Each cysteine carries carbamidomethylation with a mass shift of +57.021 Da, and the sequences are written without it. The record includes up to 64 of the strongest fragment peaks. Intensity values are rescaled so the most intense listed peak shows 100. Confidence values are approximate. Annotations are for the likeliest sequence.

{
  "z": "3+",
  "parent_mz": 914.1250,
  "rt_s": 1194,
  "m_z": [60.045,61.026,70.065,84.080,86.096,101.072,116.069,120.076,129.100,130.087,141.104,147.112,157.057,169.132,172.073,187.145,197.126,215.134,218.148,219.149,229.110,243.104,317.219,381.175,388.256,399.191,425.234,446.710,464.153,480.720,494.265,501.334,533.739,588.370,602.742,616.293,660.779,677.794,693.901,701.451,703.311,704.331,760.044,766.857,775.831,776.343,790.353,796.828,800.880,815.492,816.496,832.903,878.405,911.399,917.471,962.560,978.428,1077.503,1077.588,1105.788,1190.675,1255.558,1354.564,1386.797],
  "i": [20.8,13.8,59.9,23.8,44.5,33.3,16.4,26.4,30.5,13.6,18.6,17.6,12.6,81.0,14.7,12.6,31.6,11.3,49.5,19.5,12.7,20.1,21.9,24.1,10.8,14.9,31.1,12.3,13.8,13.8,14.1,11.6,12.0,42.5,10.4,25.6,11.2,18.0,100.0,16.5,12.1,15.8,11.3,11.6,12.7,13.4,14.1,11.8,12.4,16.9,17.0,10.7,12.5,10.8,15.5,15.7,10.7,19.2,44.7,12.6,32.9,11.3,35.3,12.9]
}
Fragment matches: 60.045 is imm S, 70.065 is imm P, 84.080 is imm K-NH3, 86.096 is imm L/I, 129.100 is y(1)-H2O, 130.087 is y(1)-NH3, 147.112 is y(1), 169.132 is int PV-CO, 197.126 is int PV, 218.148 is y(2), 317.219 is y(3), 388.256 is y(4), 480.720 is b(10)-H2O(2+), 501.334 is y(5), 588.370 is y(6), 616.293 is b(6), 677.794 is b(14)(2+), 693.901 is y(13)(2+), 701.451 is y(7), 775.831 is b(16)(2+), 790.353 is b(8), 815.492 is y(8), 816.496 is y(8) M+1, 962.560 is y(9), 978.428 is b(10), 1077.588 is y(10), 1190.675 is y(11), 1354.564 is b(14), 1386.797 is y(13)
Proposed sequence: KEDTAASSTSSSSDPVLDFNISLAVAK
Posterior probability: 0.99
Modifications: none
Mass error: +3.0 ppm
Matched intensity: 61%
Bond coverage: 15 of 26
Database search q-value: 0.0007

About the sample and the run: Species sampled: Sus scrofa domesticus. Sample conditions: strain: Large White x Landrace crossbred sows; time: day 6 after onset of estrus or insemination; method: Agilent 6550 Q-TOF, reversed-phase C18, positive ESI, auto MS/MS. The digest was prepared with trypsin. Fragmented using CID.